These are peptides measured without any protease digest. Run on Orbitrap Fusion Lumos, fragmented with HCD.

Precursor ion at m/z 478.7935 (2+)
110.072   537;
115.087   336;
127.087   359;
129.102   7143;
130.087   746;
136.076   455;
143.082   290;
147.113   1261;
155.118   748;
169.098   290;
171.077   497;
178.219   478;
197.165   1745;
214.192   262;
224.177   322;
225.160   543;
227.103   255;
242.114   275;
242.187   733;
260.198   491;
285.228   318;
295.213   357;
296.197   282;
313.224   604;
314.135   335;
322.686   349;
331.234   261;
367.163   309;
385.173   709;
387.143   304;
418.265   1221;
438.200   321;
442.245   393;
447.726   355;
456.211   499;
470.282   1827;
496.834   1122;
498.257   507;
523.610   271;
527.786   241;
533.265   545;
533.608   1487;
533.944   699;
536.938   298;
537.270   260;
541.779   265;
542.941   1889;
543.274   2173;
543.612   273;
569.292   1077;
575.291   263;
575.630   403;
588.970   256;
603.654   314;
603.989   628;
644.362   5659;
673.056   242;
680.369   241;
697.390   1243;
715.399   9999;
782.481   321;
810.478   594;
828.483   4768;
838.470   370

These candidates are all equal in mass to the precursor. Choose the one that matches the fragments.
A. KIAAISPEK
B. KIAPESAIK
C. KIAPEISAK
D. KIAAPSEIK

KIAPESAIK, option B. Tally of matched b and y ions: 8 for A, 12 for B, 9 for C and 10 for D.

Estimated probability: 0.99
Matched peaks: 129.102 -> y1-18, 130.087 -> y1-17, 147.113 -> y1, 169.098 -> int(AP), 214.192 -> a2, 224.177 -> b2-18, 225.160 -> b2-17, 227.103 -> int(PE), 242.187 -> b2, 260.198 -> y2, 285.228 -> a3, 295.213 -> b3-18, 296.197 -> b3-17, 313.224 -> b3, 314.135 -> int(PES), 322.686 -> y6^2, 331.234 -> y3, 385.173 -> int(APES), 418.265 -> y4, 470.282 -> parent-17^2, 498.257 -> int(PESAI), 644.362 -> y6, 680.369 -> b7-17, 697.390 -> b7, 715.399 -> y7, 782.481 -> a8, 810.478 -> b8, 828.483 -> y8